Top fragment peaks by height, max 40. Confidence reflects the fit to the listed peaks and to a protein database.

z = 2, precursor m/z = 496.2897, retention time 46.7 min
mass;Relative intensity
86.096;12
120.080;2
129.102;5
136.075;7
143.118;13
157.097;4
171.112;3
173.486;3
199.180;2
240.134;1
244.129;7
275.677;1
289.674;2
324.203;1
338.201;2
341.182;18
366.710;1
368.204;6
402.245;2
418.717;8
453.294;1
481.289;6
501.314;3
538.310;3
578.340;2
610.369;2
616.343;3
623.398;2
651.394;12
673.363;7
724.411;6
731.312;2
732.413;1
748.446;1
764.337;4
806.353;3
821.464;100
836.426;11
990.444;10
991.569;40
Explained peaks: 244.13 [y3+], 341.18 [y4+], 610.37 [y6+], 724.41 [y7+], 821.46 [y8+], 171.11 [b2+], 538.31 [b5+], 651.39 [b6+], 748.45 [b7+], 143.12 [a2+], 623.40 [a6+], 991.57 [p+], 368.20 [internal-PNR], 481.29 [internal-LPNR], 578.34 [internal-PNRLP], 86.10 [immonium L/I]
Putative IDs:
#1 GLPNRLPPGA (prob. 0.99)
PTMs: none; Molecular formula: C44H74N14O12; Explained intensity: 72%; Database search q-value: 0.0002; Protein: Proteasome inhibitor PI31 subunit (PSMF1, Q92530); Protein positions: 227-236; Protein's organism: Homo sapiens; Stretches of unproven order: G1-L2, P8-A10
Looks chimeric with: GVYGDVQRV [z=2] - 157.10 [b2+], 402.25 [y3+], 501.31 [y4+], 616.34 [y5+], 673.36 [y6+], 836.43 [y7+]

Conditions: Source species: Homo sapiens. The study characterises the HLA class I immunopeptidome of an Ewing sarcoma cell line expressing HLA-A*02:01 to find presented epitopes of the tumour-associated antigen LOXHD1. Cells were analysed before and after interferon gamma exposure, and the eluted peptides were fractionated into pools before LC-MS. Conditions of this sample: run type: fraction series; strain: SK-N-MC expressing HLA-A*02:01; material: cells; health: Ewing sarcoma; treatment: untreated; extract: HLA class I peptides (bb7.2 immunoprecipitation); fraction: 4. Keep in mind that nobody digested this sample with a protease before measuring it. The mass spectrometer used for acquisition was Orbitrap Fusion.